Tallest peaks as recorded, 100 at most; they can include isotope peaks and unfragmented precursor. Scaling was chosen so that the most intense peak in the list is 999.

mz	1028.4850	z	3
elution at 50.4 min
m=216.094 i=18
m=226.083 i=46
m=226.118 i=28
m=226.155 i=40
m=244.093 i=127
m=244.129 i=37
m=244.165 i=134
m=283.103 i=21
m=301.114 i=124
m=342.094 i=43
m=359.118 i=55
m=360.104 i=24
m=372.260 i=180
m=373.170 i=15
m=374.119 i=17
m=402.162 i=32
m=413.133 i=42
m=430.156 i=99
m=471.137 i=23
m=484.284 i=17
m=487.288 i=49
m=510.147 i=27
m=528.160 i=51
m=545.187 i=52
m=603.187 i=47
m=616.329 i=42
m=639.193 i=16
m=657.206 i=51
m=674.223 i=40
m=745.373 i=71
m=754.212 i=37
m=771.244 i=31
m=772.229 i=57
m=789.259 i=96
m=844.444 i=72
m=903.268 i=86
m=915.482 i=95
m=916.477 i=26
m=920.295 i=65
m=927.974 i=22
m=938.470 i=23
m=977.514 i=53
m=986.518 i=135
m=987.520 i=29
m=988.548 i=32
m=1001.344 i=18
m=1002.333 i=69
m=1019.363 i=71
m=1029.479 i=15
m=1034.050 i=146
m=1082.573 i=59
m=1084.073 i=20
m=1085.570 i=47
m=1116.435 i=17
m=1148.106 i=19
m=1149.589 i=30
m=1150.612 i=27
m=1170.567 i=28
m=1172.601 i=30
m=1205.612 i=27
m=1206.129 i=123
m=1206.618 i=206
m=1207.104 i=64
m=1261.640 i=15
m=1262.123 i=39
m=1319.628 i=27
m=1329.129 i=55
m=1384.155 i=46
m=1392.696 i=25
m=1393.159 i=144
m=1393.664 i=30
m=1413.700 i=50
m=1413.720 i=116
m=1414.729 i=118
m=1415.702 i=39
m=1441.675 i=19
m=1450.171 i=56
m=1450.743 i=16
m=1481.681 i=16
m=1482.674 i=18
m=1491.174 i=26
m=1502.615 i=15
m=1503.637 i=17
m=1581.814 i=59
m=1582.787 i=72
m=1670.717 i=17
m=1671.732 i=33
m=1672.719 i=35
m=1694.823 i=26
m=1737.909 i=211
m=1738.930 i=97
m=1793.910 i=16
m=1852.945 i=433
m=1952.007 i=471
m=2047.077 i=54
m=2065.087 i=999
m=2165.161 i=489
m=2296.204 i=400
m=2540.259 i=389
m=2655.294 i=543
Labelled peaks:
m/z 244.165: y2 +PK
m/z 372.260: y3 +K
m/z 487.288: y4 +D
m/z 616.329: y5 +E
m/z 745.373: y6 +E
m/z 844.444: y7 +V
m/z 915.482: y8 +A
m/z 986.518: y9 +A
m/z 1085.570: y10 +V
m/z 1172.601: y11 +S
m/z 1413.720: y14 +PGS
m/z 1581.814: y16 +PA
m/z 1737.909: y17 +R
m/z 1852.945: y18 +D
m/z 1952.007: y19 +V
m/z 2065.087: y20 +L
m/z 1082.573: y21^2 +V
m/z 1148.106: y22^2 +M
m/z 1205.612: y23^2 +D
m/z 301.114: b3 +DAN
m/z 430.156: b4 +E
m/z 545.187: b5 +D
m/z 674.223: b6 +E
m/z 789.259: b7 +D
m/z 920.295: b8 +M
m/z 1019.363: b9 +V
m/z 1670.717: b15
m/z 226.155: y2-18
m/z 2047.077: y20-18
m/z 1261.640: y24-17^2
m/z 283.103: b3-18
m/z 413.133: b4-17
m/z 528.160: b5-17
m/z 657.206: b6-17
m/z 771.244: b7-18
m/z 772.229: b7-17
m/z 903.268: b8-17
m/z 1001.344: b9-18
m/z 1002.333: b9-17
m/z 402.162: a4
m/z 226.083: internal NE-18
m/z 226.118: internal APG
m/z 244.093: internal NE
m/z 244.129: internal DK
m/z 342.094: internal DED-18
m/z 359.118: internal NED
m/z 360.104: internal DED
m/z 373.170: internal EDK
m/z 374.119: internal EDE
m/z 484.284: internal LVDR
m/z 987.520: y9 13C
m/z 1414.729: y14 13C
m/z 1671.732: b15 13C
Best hit: DANEDEDMVLVDRPAPGSSVAAVEEDKPK
Confidence in the match: 99%
Modifications: none | Theoretical neutral mass: 3082.4401 Da | Error: -2.2 ppm | Matched intensity: 57% | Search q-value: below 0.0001 | Protein: Uncharacterized protein (SMACR_00183, A0A8S9A7U9) | Location: 598-626

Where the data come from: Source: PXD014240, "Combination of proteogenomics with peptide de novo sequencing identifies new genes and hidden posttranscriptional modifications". Sample species: Sordaria macrospora. Conditions of this sample: strain: R19027 (wild type); genotype: wild type; genome: PRJNA391581; material: mycelium; time: 7 days; medium: BMM liquid medium; method: trypsin digestion, pH 8. The protease here was trypsin.